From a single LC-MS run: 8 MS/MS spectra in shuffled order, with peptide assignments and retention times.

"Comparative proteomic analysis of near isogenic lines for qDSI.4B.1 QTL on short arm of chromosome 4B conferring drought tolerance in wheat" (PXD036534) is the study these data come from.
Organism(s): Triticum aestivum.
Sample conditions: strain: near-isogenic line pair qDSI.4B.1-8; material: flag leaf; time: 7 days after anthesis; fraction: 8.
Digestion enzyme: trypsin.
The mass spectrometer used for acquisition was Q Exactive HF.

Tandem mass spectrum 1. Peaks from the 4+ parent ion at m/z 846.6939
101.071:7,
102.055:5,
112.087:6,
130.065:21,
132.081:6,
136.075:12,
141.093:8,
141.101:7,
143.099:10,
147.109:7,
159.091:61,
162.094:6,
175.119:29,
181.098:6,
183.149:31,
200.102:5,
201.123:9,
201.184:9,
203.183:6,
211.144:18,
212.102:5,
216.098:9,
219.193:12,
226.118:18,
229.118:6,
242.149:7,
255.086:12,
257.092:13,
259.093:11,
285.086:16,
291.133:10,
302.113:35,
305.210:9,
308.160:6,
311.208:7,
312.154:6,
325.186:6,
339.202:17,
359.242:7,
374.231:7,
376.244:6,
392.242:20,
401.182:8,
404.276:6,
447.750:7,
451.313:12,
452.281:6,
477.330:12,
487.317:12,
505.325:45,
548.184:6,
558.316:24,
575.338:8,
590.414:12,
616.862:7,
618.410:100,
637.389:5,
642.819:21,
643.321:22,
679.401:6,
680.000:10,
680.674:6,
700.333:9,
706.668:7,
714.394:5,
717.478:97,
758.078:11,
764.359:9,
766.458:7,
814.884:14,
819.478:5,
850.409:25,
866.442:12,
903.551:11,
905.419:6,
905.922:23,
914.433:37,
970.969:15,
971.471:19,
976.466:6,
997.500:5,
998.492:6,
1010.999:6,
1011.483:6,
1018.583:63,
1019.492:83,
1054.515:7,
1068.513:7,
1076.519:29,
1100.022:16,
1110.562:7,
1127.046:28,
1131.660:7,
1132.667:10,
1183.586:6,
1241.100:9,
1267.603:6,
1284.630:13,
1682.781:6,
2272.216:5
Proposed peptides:
1) [iTRAQ8plex]-SLLVWDLTNPIQATQDSSSEYGVPFRR: 0.99
Ions assigned: y1 +R at 175.119; y4 +PFR at 575.338; y7(2+) +YGV at 447.750; y9 +SE at 1110.562; y11 +SS at 1284.630; y11(2+) at 642.819; y12(2+) +D at 700.333; y13(2+) +Q at 764.359; y14(2+) +T at 814.884; y15(2+) +A at 850.409; y16(2+) +Q at 914.433; y17(2+) +I at 970.969; y18(2+) +P at 1019.492; y18(3+) at 680.000; y19(2+) +N at 1076.519; y20(2+) +T at 1127.046; y21(2+) +L at 1183.586; y22(2+) +D at 1241.100; b1 +[iTRAQ8plex]-S at 392.242; b2 +L at 505.325; b3 +L at 618.410; b4 +V at 717.478; b5 +W at 903.551; b6 +D at 1018.583; b7 +L at 1131.660; y4-NH3 at 558.316; y6-NH3 at 714.394; y11-NH3 at 1267.603; y15-NH3 at 1682.781; y16-H2O(2+) at 905.419; y16-NH3(2+) at 905.922; y18-NH3(2+) at 1010.999; b2-H2O at 487.317; a2 at 477.330; a3 at 590.414; internal PI-CO at 183.149; internal QA at 200.102; internal DL-CO at 201.123; internal PI at 211.144; internal NP at 212.102; internal TN at 216.098; internal DL at 229.118; internal IQ at 242.149; internal WD at 302.113; internal NPI at 325.186; internal PIQ at 339.202; internal VWD at 401.182; imm. Q at 101.071; imm. E at 102.055; imm. R-NH3 at 112.087; imm. Y at 136.075; imm. W at 159.091; tag ion at 305.210; y11(2+) isotope at 643.321; y17(2+) isotope at 971.471; b7 isotope at 1132.667
Elution time: 74.7 minutes

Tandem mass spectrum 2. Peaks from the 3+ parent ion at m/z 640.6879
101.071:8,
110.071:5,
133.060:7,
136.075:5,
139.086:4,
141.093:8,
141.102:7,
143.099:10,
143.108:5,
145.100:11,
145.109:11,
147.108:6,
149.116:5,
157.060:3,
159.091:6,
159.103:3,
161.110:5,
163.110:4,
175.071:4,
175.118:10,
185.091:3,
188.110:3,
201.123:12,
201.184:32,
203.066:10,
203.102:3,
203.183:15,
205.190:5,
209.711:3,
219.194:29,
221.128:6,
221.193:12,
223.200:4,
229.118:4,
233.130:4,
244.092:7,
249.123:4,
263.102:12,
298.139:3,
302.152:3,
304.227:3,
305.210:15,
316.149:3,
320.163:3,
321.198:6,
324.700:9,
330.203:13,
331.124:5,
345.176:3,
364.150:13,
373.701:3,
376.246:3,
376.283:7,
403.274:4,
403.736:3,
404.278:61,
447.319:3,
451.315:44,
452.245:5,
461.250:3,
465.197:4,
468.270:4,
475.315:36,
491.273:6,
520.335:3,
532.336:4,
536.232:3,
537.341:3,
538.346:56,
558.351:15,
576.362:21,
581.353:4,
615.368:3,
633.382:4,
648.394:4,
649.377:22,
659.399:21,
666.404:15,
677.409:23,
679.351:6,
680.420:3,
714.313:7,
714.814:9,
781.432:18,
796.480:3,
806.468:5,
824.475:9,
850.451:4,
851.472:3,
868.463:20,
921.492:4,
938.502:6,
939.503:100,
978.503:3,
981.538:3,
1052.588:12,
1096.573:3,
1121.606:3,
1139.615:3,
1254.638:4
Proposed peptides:
1) [iTRAQ8plex]-VATTFDLSDQSK[iTRAQ8plex]: 0.99
Ions assigned: y1 +K[iTRAQ8plex] at 451.315; y2 +S at 538.346; y3 +Q at 666.404; y4 +D at 781.432; y5 +S at 868.463; y6 +L at 981.538; y6(2+) at 491.273; y7 +D at 1096.573; b1 +[iTRAQ8plex]-V at 404.278; b2 +A at 475.315; b3 +T at 576.362; b4 +T at 677.409; b5 +F at 824.475; b6 +D at 939.503; b7 +L at 1052.588; b8 +S at 1139.615; b9 +D at 1254.638; y2-H2O at 520.335; y3-H2O at 648.394; y3-NH3 at 649.377; y3-H2O(2+) at 324.700; y5-H2O at 850.451; b3-H2O at 558.351; b4-H2O at 659.399; b5-H2O at 806.468; b6-H2O at 921.492; b8-H2O at 1121.606; a1 at 376.283; a2 at 447.319; a5 at 796.480; internal SD-CO at 175.071; internal TT-H2O at 185.091; internal LS at 201.123; internal SD at 203.066; internal TT at 203.102; internal TF-CO at 221.128; internal DL at 229.118; internal DQ at 244.092; internal TF at 249.123; internal FD at 263.102; internal DLS-H2O at 298.139; internal DLS at 316.149; internal SDQ at 331.124; internal TFD at 364.150; internal TTFD at 465.197; imm. Q at 101.071; tag ion at 305.210
Elution time: 45.8 minutes

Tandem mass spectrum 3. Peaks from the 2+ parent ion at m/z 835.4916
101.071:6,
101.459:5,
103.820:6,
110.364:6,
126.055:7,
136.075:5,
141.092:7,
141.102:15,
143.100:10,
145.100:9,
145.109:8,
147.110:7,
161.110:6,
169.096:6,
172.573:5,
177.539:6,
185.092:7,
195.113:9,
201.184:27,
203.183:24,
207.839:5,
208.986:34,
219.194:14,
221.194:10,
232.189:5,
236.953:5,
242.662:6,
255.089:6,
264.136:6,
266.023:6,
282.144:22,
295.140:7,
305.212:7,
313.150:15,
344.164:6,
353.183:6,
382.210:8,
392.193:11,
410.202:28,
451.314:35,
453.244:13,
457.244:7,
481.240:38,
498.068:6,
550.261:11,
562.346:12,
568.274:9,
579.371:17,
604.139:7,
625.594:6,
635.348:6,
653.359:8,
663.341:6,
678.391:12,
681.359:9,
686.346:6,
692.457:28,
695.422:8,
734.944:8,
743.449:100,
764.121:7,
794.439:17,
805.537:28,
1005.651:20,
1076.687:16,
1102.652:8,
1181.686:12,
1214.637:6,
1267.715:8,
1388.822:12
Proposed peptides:
1) [Acetyl]-AAPPSQASLLLQK[iTRAQ8plex]: 0.99
Ions assigned: y1 +K[iTRAQ8plex] at 451.314; y2 +Q at 579.371; y3 +L at 692.457; y4 +L at 805.537; y6 +SL at 1005.651; y7 +A at 1076.687; y10 +PSQ at 1388.822; y11(2+) +P at 743.449; b2 +[Acetyl]-AA at 185.092; b3 +P at 282.144; y2-NH3 at 562.346; b3-H2O at 264.136; internal PSQ-H2O at 295.140; internal PSQ at 313.150; internal PPSQ at 410.202; internal PPSQA at 481.240; imm. Q at 101.071; tag ion at 305.212
Elution time: 59.8 minutes

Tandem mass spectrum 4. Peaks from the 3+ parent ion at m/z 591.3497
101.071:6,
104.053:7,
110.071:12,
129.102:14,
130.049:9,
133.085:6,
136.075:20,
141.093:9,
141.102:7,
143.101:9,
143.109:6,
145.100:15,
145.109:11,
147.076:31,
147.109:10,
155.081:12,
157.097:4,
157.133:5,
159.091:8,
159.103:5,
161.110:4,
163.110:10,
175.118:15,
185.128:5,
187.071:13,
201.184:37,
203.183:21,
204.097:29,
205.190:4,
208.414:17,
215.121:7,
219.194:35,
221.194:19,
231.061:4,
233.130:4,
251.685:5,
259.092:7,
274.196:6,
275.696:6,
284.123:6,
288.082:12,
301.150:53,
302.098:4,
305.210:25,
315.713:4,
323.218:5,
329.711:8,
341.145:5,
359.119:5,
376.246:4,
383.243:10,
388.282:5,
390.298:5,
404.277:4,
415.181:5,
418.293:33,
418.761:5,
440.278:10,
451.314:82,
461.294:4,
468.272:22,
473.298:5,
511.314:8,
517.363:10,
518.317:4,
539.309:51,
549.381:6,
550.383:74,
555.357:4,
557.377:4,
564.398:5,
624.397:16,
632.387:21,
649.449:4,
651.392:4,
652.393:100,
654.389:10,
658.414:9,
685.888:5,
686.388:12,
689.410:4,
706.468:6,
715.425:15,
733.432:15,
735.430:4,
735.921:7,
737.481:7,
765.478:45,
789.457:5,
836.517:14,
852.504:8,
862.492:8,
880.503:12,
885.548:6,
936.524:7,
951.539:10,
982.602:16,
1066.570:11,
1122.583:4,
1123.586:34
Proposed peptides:
1) [iTRAQ8plex]-YALLADDGVVK[iTRAQ8plex]: 0.99
Ions assigned: y1 +K[iTRAQ8plex] at 451.314; y2 +V at 550.383; y2(2+) at 275.696; y3 +V at 649.449; y4 +G at 706.468; y6 +DD at 936.524; b1 +[iTRAQ8plex]-Y at 468.272; b2 +A at 539.309; b3 +L at 652.393; b4 +L at 765.478; b5 +A at 836.517; b6 +D at 951.539; b7 +D at 1066.570; b8 +G at 1123.586; a1 at 440.278; a2 at 511.314; a3 at 624.397; a4 at 737.481; internal DDG at 288.082; internal ADD at 302.098; internal ADDG at 359.119; internal LADD at 415.181; imm. Y at 136.075; tag ion at 305.210
Elution time: 53.8 minutes

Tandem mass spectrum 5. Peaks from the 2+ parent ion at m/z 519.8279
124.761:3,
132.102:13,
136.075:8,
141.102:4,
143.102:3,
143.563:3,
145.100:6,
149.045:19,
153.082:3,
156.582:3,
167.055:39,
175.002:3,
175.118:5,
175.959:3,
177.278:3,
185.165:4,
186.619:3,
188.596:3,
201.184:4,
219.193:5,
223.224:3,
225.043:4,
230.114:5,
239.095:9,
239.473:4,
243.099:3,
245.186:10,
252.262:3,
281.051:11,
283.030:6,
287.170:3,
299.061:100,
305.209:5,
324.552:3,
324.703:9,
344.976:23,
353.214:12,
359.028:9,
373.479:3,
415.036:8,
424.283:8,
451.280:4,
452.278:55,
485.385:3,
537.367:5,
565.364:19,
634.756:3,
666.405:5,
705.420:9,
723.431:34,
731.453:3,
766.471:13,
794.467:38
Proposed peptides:
1) [iTRAQ8plex]-FITGALL: 0.99
Ions assigned: y1 +L at 132.102; y2 +L at 245.186; b1 +[iTRAQ8plex]-F at 452.278; b2 +I at 565.364; b3 +T at 666.405; b4 +G at 723.431; b5 +A at 794.467; b4-H2O at 705.420; a1 at 424.283; a2 at 537.367; a5 at 766.471; internal TGA at 230.114; tag ion at 305.209
Elution time: 74.9 minutes

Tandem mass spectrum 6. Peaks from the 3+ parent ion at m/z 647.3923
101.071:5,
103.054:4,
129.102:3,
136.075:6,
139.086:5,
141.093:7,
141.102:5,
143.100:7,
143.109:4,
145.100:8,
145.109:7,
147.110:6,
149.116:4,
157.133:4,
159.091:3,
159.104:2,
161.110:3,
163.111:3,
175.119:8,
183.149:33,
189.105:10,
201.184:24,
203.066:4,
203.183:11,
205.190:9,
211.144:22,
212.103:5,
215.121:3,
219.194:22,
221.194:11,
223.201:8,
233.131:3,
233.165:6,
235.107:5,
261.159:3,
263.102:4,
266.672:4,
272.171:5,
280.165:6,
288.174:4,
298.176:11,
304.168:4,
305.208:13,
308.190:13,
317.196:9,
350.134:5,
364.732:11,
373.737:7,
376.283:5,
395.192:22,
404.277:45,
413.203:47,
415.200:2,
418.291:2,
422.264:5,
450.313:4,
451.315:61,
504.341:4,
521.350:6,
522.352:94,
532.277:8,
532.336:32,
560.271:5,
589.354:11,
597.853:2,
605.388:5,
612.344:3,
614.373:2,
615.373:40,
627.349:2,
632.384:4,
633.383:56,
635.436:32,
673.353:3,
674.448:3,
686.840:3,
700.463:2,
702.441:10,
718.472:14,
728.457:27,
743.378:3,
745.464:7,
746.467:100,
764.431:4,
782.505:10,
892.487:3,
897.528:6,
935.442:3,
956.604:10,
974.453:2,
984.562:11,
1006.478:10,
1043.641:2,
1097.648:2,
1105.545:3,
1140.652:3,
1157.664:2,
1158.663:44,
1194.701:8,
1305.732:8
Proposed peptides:
1) [iTRAQ8plex]-VQTLPLSDFLAK[iTRAQ8plex]: 0.99
Ions assigned: y1 +K[iTRAQ8plex] at 451.315; y2 +A at 522.352; y3 +L at 635.436; y4 +F at 782.505; y5 +D at 897.528; y6 +S at 984.562; y7 +L at 1097.648; y8 +P at 1194.701; y8(2+) at 597.853; b1 +[iTRAQ8plex]-V at 404.277; b2 +Q at 532.336; b3 +T at 633.383; b4 +L at 746.467; b6 +PL at 956.604; b7 +S at 1043.641; b8 +D at 1158.663; b9 +F at 1305.732; b3-H2O at 615.373; b4-H2O at 728.457; b8-H2O at 1140.652; a1 at 376.283; a2 at 504.341; a3 at 605.388; a4 at 718.472; internal LP-CO at 183.149; internal SD at 203.066; internal LP at 211.144; internal FL-CO at 233.165; internal DF-CO at 235.107; internal FL at 261.159; internal DF at 263.102; internal PLS-H2O at 280.165; internal PLS at 298.176; internal SDF at 350.134; internal PLSD at 413.203; internal PLSDF at 560.271; internal PLSDFL at 673.353; imm. Q at 101.071; tag ion at 305.208
Elution time: 73.2 minutes

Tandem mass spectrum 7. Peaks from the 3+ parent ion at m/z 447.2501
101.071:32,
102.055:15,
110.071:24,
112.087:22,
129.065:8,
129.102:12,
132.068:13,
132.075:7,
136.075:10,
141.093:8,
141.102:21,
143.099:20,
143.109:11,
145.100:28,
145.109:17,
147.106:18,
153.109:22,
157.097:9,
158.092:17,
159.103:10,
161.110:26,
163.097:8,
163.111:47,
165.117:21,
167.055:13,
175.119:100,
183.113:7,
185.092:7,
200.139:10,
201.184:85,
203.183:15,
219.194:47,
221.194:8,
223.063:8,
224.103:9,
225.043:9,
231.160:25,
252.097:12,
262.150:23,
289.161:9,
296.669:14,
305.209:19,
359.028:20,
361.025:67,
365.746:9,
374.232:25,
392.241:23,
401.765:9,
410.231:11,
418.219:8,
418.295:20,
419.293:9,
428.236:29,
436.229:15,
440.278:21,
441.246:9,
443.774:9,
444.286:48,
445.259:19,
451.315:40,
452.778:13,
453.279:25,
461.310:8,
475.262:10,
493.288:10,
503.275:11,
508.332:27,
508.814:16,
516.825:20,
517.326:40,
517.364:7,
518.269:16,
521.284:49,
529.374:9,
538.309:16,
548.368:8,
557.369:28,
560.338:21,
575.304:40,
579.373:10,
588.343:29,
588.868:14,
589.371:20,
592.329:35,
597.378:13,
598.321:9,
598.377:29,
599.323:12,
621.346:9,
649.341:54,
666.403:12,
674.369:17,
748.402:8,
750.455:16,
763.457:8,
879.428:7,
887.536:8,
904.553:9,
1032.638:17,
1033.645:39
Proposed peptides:
1) [iTRAQ8plex]-SEQVFGGRR: 0.99
Ions assigned: y1 +R at 175.119; y4 +GGR at 445.259; y5 +F at 592.329; y5(2+) at 296.669; y7(2+) +QV at 410.231; b1 +[iTRAQ8plex]-S at 392.241; b2 +E at 521.284; b3 +Q at 649.341; b4 +V at 748.402; y1-NH3 at 158.092; y4-NH3 at 428.236; y5-NH3 at 575.304; y6-NH3 at 674.369; b2-H2O at 503.275; a2 at 493.288; a3 at 621.346; precursor-H2O(3+) at 441.246; internal FGGR at 418.219; imm. Q at 101.071; imm. E at 102.055; imm. R-NH3 at 112.087; tag ion at 305.209
Elution time: 19.8 minutes

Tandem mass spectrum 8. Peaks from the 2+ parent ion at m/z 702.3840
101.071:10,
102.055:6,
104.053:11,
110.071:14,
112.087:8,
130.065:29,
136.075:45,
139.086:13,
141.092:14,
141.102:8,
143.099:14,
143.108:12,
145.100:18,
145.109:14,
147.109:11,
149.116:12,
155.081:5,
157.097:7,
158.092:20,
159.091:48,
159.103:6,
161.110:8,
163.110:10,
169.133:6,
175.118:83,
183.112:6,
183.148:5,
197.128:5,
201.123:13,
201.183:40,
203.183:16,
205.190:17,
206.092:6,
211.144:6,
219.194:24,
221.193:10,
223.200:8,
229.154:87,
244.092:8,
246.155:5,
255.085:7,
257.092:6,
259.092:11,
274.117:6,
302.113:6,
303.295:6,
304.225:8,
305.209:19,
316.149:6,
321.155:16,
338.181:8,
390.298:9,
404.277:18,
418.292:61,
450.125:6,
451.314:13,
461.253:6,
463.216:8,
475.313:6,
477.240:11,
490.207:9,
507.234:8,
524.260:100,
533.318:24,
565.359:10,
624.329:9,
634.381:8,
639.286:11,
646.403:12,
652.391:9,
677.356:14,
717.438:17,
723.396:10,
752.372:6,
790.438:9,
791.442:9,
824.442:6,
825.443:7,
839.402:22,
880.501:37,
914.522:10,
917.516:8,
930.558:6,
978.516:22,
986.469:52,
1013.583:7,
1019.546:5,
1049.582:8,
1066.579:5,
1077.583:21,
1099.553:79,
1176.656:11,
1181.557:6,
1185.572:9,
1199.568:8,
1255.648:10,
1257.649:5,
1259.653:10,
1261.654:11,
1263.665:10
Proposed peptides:
1) [iTRAQ8plex]-LFSIDWYR: 0.98
Ions assigned: y1 +R at 175.118; y2 +Y at 338.181; y3 +W at 524.260; y4 +D at 639.286; y5 +I at 752.372; y6 +S at 839.402; y7 +F at 986.469; b1 +[iTRAQ8plex]-L at 418.292; b2 +F at 565.359; b3 +S at 652.391; b5 +ID at 880.501; b6 +W at 1066.579; y1-NH3 at 158.092; y2-NH3 at 321.155; y3-NH3 at 507.234; b3-H2O at 634.381; a1 at 390.298; internal SID at 316.149; internal FSID at 463.216; imm. R-NH3 at 112.087; imm. Y at 136.075; imm. W at 159.091; tag ion at 305.209
Probable co-eluting peptide: [iTRAQ8plex]-TSMVTMQDILSLGSSAR (3+, m/z 701.03): y2 at 246.155; y5 at 477.240; b3 at 624.329; y7 at 677.356; b4 at 723.396; y8 at 790.438; b5 at 824.442
Elution time: 74.0 minutes